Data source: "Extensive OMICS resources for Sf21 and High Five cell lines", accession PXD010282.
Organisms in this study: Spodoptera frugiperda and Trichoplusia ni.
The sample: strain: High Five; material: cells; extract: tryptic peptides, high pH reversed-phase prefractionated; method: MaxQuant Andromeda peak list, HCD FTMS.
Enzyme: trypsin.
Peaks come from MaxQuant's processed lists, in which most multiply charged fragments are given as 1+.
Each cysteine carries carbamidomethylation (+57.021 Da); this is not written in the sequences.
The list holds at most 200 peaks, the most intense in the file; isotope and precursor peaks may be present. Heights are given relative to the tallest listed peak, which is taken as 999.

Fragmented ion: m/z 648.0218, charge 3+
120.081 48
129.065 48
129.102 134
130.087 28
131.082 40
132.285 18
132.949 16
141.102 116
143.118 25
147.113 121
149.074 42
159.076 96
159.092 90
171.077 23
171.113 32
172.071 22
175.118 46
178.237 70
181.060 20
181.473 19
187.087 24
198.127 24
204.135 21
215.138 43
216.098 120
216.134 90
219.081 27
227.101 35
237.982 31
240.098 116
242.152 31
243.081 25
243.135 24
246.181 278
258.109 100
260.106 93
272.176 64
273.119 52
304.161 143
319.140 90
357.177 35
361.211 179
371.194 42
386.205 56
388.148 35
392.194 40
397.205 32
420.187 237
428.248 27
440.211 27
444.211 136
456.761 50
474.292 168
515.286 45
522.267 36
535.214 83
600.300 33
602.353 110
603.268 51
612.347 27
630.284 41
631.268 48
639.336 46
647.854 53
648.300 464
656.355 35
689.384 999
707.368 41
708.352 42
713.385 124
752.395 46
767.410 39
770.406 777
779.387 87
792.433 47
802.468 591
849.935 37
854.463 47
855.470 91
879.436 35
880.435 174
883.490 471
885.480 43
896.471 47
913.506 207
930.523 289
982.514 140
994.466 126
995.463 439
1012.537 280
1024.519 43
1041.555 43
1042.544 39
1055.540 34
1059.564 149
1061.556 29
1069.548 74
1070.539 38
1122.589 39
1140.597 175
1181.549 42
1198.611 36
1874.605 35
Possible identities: {"ASSKPELGLEQLSQLDVK": "very high"}
PTMs: none; Bond coverage: 13 of 17; Protein match: LIM domain and actin-binding protein 1 isoform X1 (LOC113496135, A0A7E5VRU4); Neutral mass: 1941.044 Da
Fragment ions: 129.102: y1-H2O | 130.087: y1-NH3 | 131.082: a2 | 143.118: int LG-CO | 147.113: y1 | 159.076: b2 | 171.113: int LG | 215.138: int EL-CO | 216.098: int SQ | 216.134: int SK | 227.101: int PE | 240.098: int EQ-H2O | 242.152: int QL | 243.135: int EL | 246.181: y2 | 258.109: int EQ | 357.177: b4-NH3 | 361.211: y3 | 371.194: int LEQ | 444.211: int SQLD | 456.761: y8-H2O++ | 474.292: y4 | 600.300: b6 | 602.353: y5 | 639.336: int PELGLE | 689.384: y6 | 713.385: b7 | 752.395: b8-H2O | 770.406: b8 | 802.468: y7 | 883.490: b9 | 913.506: y8-NH3 | 930.523: y8 | 1012.537: b10 | 1041.555: y9-H2O | 1042.544: y9-NH3 | 1059.564: y9 | 1122.589: b11-H2O | 1140.597: b11